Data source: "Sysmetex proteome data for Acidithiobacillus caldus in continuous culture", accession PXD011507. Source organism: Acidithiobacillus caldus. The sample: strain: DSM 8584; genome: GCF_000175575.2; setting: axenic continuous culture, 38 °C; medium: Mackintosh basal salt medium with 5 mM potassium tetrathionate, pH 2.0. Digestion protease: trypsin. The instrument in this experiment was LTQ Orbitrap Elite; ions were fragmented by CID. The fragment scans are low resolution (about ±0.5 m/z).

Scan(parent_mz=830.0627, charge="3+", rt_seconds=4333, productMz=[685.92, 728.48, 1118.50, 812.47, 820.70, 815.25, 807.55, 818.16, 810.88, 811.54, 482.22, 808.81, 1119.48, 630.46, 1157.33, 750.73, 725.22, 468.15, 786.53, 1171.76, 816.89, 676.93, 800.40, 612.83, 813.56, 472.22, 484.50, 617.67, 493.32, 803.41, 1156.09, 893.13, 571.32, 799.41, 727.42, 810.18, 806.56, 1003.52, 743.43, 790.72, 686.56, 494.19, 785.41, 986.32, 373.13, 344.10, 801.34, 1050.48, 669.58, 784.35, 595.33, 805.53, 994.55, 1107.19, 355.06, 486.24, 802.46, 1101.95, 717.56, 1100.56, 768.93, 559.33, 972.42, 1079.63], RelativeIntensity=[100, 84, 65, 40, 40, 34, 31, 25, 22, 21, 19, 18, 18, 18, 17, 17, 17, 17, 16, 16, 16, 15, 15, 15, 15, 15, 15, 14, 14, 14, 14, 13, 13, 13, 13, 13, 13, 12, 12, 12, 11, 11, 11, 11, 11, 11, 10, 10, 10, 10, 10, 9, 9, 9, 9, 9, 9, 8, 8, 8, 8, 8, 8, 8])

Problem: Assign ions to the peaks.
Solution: 972.42 -> y7; 685.92 -> y10^2; 743.43 -> y11^2; 725.22 -> y17^3; 486.24 -> b5; 1003.52 -> b9; 1118.50 -> b10; 893.13 -> b15^2; 1050.48 -> b17^2; 1107.19 -> b18^2; 1171.76 -> b19^2; 468.15 -> b5-H2O; 986.32 -> b16^2 or b9-NH3; 1119.48 -> b10+i

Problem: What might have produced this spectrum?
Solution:
#1 TVDLGDRMDDIREHMWELEK, 99%

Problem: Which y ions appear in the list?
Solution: y7, y10, y11 and y17.

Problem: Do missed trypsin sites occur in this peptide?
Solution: missed=2; after R7 and R12.

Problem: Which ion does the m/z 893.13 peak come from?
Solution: The ion observed at m/z 893.13 is b15^2. It represents the first 15 residues (TVDLGDRMDDIREHM), charge 2+.

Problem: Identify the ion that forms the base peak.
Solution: m/z 685.92, ion y10^2, the last 10 residues (IREHMWELEK), charge 2+.